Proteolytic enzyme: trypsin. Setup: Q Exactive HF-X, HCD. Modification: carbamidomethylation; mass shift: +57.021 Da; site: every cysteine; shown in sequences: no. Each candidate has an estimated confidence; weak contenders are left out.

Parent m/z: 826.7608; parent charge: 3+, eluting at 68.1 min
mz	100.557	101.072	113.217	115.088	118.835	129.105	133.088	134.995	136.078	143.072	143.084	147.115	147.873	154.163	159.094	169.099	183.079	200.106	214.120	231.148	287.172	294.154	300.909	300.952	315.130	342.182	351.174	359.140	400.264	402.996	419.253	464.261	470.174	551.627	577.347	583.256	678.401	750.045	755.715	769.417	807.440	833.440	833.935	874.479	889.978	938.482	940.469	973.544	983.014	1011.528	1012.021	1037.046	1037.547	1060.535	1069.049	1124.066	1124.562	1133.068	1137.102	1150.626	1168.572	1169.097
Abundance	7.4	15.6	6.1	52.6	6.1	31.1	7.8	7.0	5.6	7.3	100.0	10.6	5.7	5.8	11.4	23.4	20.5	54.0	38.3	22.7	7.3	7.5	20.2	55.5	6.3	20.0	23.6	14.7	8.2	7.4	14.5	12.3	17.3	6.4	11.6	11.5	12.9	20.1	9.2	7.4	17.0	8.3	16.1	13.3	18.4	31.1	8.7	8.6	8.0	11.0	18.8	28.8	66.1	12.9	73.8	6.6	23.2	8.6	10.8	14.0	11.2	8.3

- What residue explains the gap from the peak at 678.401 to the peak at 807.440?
  Delta = 129.039; match: glutamate (E) (residue mass 129.043).

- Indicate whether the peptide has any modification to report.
  Yes, it carries deamidation on N5 and oxidation on M21.

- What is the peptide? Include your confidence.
  AAAQN[Deamidated]GWIEEEKIVMETLLGM[Oxidation]K
Certainty: 0.95

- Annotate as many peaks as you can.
  143.084 -> b2; 1069.049 -> y18²⁺; 1037.547 -> y9; 200.106 -> internal AQ; 115.088 -> a2; 214.120 -> b3; 129.105 -> y1-H2O; 938.482 -> y8; 1037.046 -> y18-CH4SO²⁺; 351.174 -> y3; 1124.562 -> y19-NH3²⁺; 342.182 -> b4; 1012.021 -> y17²⁺ iso1; 889.978 -> y15²⁺; 807.440 -> y7; 833.935 -> y14²⁺ iso1; 101.072 -> immonium Q; 359.140 -> internal N[Deamidated]GW; 1150.626 -> y10; 874.479 -> y8-CH4SO; 678.401 -> y6; 1060.535 -> y18-NH3²⁺; 464.261 -> y4; 577.347 -> y5; 159.094 -> immonium W; 1011.528 -> y17²⁺; 147.115 -> y1; 755.715 -> y19³⁺; 1133.068 -> y19²⁺; 833.440 -> y14²⁺; 400.264 -> y4-CH4SO; 983.014 -> y16²⁺; 294.154 -> y2; 1124.066 -> y19-H2O²⁺